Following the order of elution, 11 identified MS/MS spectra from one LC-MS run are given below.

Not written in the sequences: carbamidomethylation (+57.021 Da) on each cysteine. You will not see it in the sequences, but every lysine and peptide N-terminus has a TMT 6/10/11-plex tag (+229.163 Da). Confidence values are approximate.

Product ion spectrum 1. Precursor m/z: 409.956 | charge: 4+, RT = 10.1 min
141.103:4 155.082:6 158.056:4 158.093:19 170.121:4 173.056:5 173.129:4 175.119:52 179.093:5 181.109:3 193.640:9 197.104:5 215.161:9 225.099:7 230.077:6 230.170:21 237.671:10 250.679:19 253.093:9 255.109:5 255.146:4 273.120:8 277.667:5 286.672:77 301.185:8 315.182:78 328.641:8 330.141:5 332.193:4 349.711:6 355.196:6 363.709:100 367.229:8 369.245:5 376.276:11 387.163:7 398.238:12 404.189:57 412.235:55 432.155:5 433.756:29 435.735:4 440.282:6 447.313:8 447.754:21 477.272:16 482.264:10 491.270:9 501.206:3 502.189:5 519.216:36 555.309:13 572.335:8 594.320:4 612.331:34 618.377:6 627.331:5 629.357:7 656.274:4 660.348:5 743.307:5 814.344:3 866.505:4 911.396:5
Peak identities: 175.119 is y1 | 404.189 is y4 | 519.216 is y5 | 656.274 is y6 | 328.641 is y6^2 | 743.307 is y7 | 814.344 is y8 | 911.396 is y9 | 193.640 is b1^2 | 572.335 is b3 | 286.672 is b3^2 | 629.357 is b4 | 315.182 is b4^2 | 363.709 is b5^2 | 412.235 is b6^2 | 447.754 is b7^2 | 491.270 is b8^2 | 158.093 is y1-NH3 | 273.120 is y2-NH3 | 330.141 is y3-NH3 | 387.163 is y4-NH3 | 501.206 is y5-H2O | 502.189 is y5-NH3 | 440.282 is b2-NH3 | 555.309 is b3-NH3 | 277.667 is b3-H2O^2 | 612.331 is b4-NH3 | 355.196 is b5-NH3^2 | 482.264 is b8-H2O^2 | 155.082 is GP internal | 173.056 is DG internal | 197.104 is SH-CO internal | 225.099 is SH internal | 230.077 is DGG internal | 253.093 is HD internal | 230.170 is intact tag
Plausible peptides:
1) RADGPPASHDGGDR	99%
Modified residues: only the fixed ones | Protein match: TBC1 domain family member 10B (Tbc1d10b, Q8BHL3)

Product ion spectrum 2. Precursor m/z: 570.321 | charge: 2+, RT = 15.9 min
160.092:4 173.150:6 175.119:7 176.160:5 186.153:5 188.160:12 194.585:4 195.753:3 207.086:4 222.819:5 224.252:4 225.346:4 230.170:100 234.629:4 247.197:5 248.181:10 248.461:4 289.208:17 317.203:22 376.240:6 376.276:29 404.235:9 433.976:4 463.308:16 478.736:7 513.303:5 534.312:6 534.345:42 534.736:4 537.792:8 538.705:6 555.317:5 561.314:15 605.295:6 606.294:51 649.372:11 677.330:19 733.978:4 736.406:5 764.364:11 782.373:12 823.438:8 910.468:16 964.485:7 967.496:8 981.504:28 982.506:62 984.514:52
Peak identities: 376.276 is y1 | 463.308 is y2 | 534.345 is y3 | 649.372 is y4 | 736.406 is y5 | 823.438 is y6 | 317.203 is b1 | 404.235 is b2 | 606.294 is b4 | 677.330 is b5 | 764.364 is b6 | 289.208 is a1 | 376.240 is a2 | 561.314 is p-H2O^2 | 230.170 is intact tag
Plausible peptides:
1) SSSDASK	99%
Modified residues: only the fixed ones | Protein match: Filamin-B (Flnb, Q80X90)

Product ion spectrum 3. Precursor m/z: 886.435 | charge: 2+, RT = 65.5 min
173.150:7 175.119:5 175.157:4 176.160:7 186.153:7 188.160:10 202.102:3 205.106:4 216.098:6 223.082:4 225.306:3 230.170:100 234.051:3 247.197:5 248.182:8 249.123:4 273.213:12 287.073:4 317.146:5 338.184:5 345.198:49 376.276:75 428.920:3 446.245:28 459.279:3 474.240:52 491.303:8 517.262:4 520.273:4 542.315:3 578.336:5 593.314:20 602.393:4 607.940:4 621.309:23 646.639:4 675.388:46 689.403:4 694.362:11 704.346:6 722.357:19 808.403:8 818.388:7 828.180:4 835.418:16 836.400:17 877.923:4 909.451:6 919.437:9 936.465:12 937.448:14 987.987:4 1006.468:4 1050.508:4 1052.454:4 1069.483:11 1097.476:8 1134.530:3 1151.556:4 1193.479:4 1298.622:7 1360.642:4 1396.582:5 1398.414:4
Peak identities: 376.276 is y1 | 491.303 is y2 | 578.336 is y3 | 675.388 is y4 | 835.418 is y5 | 936.465 is y6 | 1050.508 is y7 | 1151.556 is y8 | 1298.622 is y9 | 345.198 is b1 | 474.240 is b2 | 621.309 is b3 | 722.357 is b4 | 836.400 is b5 | 937.448 is b6 | 1097.476 is b7 | 1396.582 is b10 | 1134.530 is y8-NH3 | 704.346 is b4-H2O | 818.388 is b5-H2O | 919.437 is b6-H2O | 446.245 is a2 | 593.314 is a3 | 694.362 is a4 | 808.403 is a5 | 909.451 is a6 | 1069.483 is a7 | 877.923 is p-NH3^2 | 216.098 is TN internal | 249.123 is FT internal | 317.146 is TNT internal | 230.170 is intact tag
Plausible peptides:
1) DEFTNTCPSDK	99%
Modified residues: only the fixed ones | Protein match: Chloride intracellular channel protein 4 (Clic4, Q9QYB1)

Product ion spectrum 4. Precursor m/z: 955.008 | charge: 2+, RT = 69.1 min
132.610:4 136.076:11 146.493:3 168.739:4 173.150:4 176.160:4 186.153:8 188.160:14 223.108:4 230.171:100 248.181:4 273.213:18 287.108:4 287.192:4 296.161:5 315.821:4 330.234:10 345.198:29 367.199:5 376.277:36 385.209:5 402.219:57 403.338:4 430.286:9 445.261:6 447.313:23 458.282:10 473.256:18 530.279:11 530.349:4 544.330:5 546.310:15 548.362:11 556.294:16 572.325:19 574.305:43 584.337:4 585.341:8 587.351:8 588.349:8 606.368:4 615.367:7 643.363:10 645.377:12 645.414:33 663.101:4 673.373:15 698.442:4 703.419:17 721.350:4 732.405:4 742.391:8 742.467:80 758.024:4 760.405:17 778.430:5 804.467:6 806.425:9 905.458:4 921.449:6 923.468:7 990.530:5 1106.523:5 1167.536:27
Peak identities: 376.277 is y1 | 447.313 is y2 | 548.362 is y3 | 645.414 is y4 | 742.467 is y5 | 287.192 is b1 | 402.219 is b2 | 473.256 is b3 | 574.305 is b4 | 673.373 is b5 | 760.405 is b6 | 923.468 is b7 | 1167.536 is b9 | 430.286 is y2-NH3 | 530.349 is y3-H2O | 556.294 is b4-H2O | 742.391 is b6-H2O | 905.458 is b7-H2O | 445.261 is a3 | 546.310 is a4 | 645.377 is a5 | 732.405 is a6 | 296.161 is PPT internal | 367.199 is PPTA internal | 136.076 is imm. Y | 230.171 is intact tag
Plausible peptides:
1) GDATVSYEDPPTAK	99%
Modified residues: only the fixed ones | Protein match: RNA-binding protein EWS (Ewsr1, Q61545)
Probable second peptide in the scan: DINAYNGETPTEK/2 at m/z 955.50, with 458.282 is b2 | 572.325 is b3 | 606.368 is y3 | 643.363 is b4 | 703.419 is y4 | 804.467 is y5 | 806.425 is b5 | 990.530 is y7

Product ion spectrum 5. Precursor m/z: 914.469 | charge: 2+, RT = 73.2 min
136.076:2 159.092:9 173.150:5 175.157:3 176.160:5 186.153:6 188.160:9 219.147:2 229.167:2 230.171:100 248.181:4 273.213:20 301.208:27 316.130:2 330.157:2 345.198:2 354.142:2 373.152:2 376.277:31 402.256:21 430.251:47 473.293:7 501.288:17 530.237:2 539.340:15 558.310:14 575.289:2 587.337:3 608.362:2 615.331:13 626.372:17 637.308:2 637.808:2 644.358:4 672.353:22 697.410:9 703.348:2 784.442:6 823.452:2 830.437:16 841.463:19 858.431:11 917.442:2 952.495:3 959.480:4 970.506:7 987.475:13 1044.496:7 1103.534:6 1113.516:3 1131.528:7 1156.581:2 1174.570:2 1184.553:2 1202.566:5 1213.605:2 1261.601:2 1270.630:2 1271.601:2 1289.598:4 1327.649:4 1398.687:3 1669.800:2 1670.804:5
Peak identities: 376.277 is y1 | 539.340 is y2 | 626.372 is y3 | 697.410 is y4 | 784.442 is y5 | 841.463 is y6 | 970.506 is y7 | 1156.581 is y8 | 1213.605 is y9 | 1270.630 is y10 | 1327.649 is y11 | 1398.687 is y12 | 301.208 is b1 | 430.251 is b2 | 501.288 is b3 | 558.310 is b4 | 615.331 is b5 | 672.353 is b6 | 858.431 is b7 | 987.475 is b8 | 1044.496 is b9 | 1131.528 is b10 | 1202.566 is b11 | 1289.598 is b12 | 608.362 is y3-H2O | 823.452 is y6-H2O | 952.495 is y7-H2O | 1113.516 is b10-H2O | 1184.553 is b11-H2O | 273.213 is a1 | 402.256 is a2 | 473.293 is a3 | 587.337 is a5 | 644.358 is a6 | 830.437 is a7 | 959.480 is a8 | 1103.534 is a10 | 1174.570 is a11 | 1261.601 is a12 | 316.130 is WE internal | 373.152 is GWE internal | 136.076 is imm. Y | 159.092 is imm. W | 230.171 is intact tag
Plausible peptides:
1) AEAGGGWEGSASYK	99%
Modified residues: only the fixed ones | Protein match: WW domain-binding protein 2 (Wbp2, P97765)

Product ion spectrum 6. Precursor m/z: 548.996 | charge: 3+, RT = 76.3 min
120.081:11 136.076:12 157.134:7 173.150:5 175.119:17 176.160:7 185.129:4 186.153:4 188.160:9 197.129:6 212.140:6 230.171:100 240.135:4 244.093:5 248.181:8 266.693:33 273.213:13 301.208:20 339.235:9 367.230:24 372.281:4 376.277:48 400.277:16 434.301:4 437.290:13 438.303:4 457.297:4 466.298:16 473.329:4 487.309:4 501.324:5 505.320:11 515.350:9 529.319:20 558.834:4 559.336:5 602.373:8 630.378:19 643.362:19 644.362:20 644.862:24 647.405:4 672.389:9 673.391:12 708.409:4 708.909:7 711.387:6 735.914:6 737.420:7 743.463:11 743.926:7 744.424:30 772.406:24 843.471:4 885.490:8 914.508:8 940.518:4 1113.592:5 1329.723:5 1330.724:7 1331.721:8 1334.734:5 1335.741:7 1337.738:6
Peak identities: 376.277 is y1 | 266.693 is y2^2 | 647.405 is y3 | 437.290 is y5^2 | 558.834 is y7^2 | 301.208 is b1 | 400.277 is b2 | 529.319 is b3 | 643.362 is b4 | 772.406 is b5 | 885.490 is b6 | 1113.592 is b8 | 515.350 is y2-NH3 | 630.378 is y3-NH3 | 743.463 is y4-NH3 | 273.213 is a1 | 372.281 is a2 | 501.324 is a3 | 230.171 is intact tag | 559.336 is y7^2 13C
Plausible peptides:
1) AVENELLDRK	99%
Modified residues: only the fixed ones

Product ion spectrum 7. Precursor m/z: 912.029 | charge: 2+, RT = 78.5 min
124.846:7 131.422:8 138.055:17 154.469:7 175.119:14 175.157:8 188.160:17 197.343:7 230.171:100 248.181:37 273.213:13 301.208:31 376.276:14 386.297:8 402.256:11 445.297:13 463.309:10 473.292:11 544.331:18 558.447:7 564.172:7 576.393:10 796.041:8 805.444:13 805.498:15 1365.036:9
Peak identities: 376.276 is y1 | 463.309 is y2 | 576.393 is y3 | 805.498 is y6 | 301.208 is b1 | 402.256 is b2 | 473.292 is b3 | 544.331 is b4 | 805.444 is b6 | 273.213 is a1 | 445.297 is a3 | 230.171 is intact tag
Plausible peptides:
1) ATAAFNNVGTAISK	99%
Modified residues: only the fixed ones | Protein match: Tumor protein D53 (Tpd52l1, O54818)

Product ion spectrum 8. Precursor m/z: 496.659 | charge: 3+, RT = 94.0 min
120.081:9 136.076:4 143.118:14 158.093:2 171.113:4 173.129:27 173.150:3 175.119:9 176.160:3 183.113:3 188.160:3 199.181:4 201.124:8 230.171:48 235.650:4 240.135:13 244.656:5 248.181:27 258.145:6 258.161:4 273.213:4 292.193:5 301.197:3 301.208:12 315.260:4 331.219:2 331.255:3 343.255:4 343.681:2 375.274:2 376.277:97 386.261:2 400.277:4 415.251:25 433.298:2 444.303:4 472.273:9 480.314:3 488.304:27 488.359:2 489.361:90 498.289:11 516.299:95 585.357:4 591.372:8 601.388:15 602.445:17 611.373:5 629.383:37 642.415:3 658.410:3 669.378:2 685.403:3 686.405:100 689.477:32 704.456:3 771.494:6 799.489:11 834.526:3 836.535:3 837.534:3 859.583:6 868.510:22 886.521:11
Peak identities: 376.277 is y1 | 489.361 is y2 | 602.445 is y3 | 689.477 is y4 | 859.583 is y6 | 301.208 is b1 | 415.251 is b2 | 516.299 is b3 | 629.383 is b4 | 686.405 is b5 | 799.489 is b6 | 886.521 is b7 | 498.289 is b3-H2O | 611.373 is b4-H2O | 669.378 is b5-NH3 | 868.510 is b7-H2O | 273.213 is a1 | 488.304 is a3 | 601.388 is a4 | 658.410 is a5 | 771.494 is a6 | 143.118 is IG-CO internal | 171.113 is IG internal | 173.129 is IS-CO internal | 183.113 is IS-H2O internal | 201.124 is IS internal | 240.135 is GIS-H2O internal | 258.145 is GIS internal | 230.171 is intact tag
Plausible peptides:
1) ANTIGISLIK	99%
Modified residues: only the fixed ones | Protein match: Glycerol-3-phosphate dehydrogenase [NAD(+)], cytoplasmic (Gpd1, P13707)

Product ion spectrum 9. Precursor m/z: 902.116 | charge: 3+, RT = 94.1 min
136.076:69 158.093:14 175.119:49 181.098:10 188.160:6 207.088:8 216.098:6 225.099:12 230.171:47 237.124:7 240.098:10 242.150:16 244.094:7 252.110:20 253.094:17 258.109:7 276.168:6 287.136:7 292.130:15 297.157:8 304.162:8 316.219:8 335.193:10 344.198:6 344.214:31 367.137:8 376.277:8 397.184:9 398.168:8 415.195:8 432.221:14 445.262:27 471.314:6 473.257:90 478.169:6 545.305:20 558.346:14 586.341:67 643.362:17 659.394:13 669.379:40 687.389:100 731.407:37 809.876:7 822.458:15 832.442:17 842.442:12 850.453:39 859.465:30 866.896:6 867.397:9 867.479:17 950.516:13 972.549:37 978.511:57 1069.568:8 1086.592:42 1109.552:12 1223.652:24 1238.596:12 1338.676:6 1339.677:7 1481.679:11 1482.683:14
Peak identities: 175.119 is y1 | 304.162 is y2 | 432.221 is y3 | 545.305 is y4 | 731.407 is y6 | 859.465 is y7 | 972.549 is y8 | 1086.592 is y9 | 1223.652 is y10 | 1338.676 is y11 | 344.214 is b1 | 473.257 is b2 | 586.341 is b3 | 687.389 is b4 | 850.453 is b5 | 978.511 is b6 | 1109.552 is b7 | 1238.596 is b8 | 1481.679 is b10 | 809.876 is b11^2 | 866.896 is b12^2 | 158.093 is y1-NH3 | 287.136 is y2-NH3 | 415.195 is y3-NH3 | 842.442 is y7-NH3 | 1069.568 is y9-NH3 | 669.379 is b4-H2O | 832.442 is b5-H2O | 316.219 is a1 | 445.262 is a2 | 558.346 is a3 | 659.394 is a4 | 822.458 is a5 | 950.516 is a6 | 216.098 is QS internal | 225.099 is DH-CO internal | 240.098 is EQ-H2O internal | 242.150 is LQ internal | 244.094 is QD internal | 252.110 is HN internal | 253.094 is DH internal | 258.109 is EQ internal | 292.130 is YQ internal | 367.137 is DHN internal | 136.076 is imm. Y | 230.171 is intact tag | 867.397 is b12^2 13C | 1339.677 is y11 13C | 1482.683 is b10 13C
Plausible peptides:
1) NELTYQMEQDHNLQSVLQER	99%
Modified residues: only the fixed ones | Protein match: ATP-dependent RNA helicase A (Dhx9, O70133)

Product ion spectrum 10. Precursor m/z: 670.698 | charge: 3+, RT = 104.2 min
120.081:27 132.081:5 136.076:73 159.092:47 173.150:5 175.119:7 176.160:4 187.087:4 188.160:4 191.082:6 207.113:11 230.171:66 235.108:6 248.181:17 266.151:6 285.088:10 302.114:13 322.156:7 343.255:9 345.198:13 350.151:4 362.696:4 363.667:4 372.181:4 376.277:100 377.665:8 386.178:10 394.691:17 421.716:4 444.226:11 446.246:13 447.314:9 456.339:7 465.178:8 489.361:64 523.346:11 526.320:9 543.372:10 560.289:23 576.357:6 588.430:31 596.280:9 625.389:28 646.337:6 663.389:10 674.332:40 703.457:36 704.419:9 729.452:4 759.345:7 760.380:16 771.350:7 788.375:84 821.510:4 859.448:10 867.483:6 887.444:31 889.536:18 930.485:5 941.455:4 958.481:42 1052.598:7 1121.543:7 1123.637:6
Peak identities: 376.277 is y1 | 489.361 is y2 | 588.430 is y3 | 703.457 is y4 | 889.536 is y5 | 1052.598 is y6 | 1123.637 is y7 | 345.198 is b1 | 446.246 is b2 | 560.289 is b3 | 674.332 is b4 | 788.375 is b5 | 887.444 is b6 | 958.481 is b7 | 1121.543 is b8 | 771.350 is b5-NH3 | 941.455 is b7-NH3 | 646.337 is a4 | 760.380 is a5 | 859.448 is a6 | 930.485 is a7 | 207.113 is AY-CO internal | 235.108 is AY internal | 302.114 is WD internal | 322.156 is YW-CO internal | 350.151 is YW internal | 465.178 is YWD internal | 136.076 is imm. Y | 159.092 is imm. W | 230.171 is intact tag
Plausible peptides:
1) DTNNNVAYWDVLK	99%
Modified residues: only the fixed ones | Protein match: WD repeat-containing protein 48 (Wdr48, Q8BH57)

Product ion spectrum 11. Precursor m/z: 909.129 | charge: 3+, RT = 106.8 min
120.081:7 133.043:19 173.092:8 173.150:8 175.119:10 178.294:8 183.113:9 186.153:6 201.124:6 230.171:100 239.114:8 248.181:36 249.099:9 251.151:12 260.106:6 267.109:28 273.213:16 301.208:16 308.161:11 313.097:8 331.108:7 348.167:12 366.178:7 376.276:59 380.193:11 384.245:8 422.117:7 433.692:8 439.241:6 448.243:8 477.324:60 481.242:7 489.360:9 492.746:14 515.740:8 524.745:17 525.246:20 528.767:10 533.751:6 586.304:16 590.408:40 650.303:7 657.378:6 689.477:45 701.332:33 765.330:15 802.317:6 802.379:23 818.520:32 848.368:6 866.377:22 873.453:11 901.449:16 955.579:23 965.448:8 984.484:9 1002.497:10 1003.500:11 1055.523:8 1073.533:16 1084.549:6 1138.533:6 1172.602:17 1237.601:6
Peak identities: 376.276 is y1 | 477.324 is y2 | 590.408 is y3 | 689.477 is y4 | 818.520 is y5 | 955.579 is y6 | 301.208 is b1 | 448.243 is b2 | 650.303 is b4 | 765.330 is b5 | 866.377 is b6 | 965.448 is b7 | 384.245 is b2-CH4SO | 586.304 is b4-CH4SO | 701.332 is b5-CH4SO | 802.379 is b6-CH4SO | 848.368 is b6-H2O | 901.449 is b7-CH4SO | 1002.497 is b8-CH4SO | 1073.533 is b9-CH4SO | 1172.602 is b10-CH4SO | 273.213 is a1 | 348.167 is HEV-H2O internal | 366.178 is HEV internal | 380.193 is LHE internal | 422.117 is CCT internal | 481.242 is TLHE internal | 133.043 is imm. C(cam) | 230.171 is intact tag | 1003.500 is b8-CH4SO 13C
Plausible peptides:
1) AM[Oxidation]SDDTVTAVCCTLHEVITK	99%
Modified residues: oxidation on M2 | Protein match: Catenin delta-2 (Ctnnd2, O35927)

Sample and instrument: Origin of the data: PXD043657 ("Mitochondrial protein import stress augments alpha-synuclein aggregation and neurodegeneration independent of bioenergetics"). Sample source (organism): Mus musculus. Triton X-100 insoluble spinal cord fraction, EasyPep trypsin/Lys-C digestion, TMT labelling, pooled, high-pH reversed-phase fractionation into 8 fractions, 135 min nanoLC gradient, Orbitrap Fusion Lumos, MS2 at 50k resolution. The sample: material: spinal cord, Triton X-100 insoluble fraction; extract: 0.5% Triton X-100 insoluble fraction. Protease: trypsin. Instrument used: Orbitrap Fusion Lumos.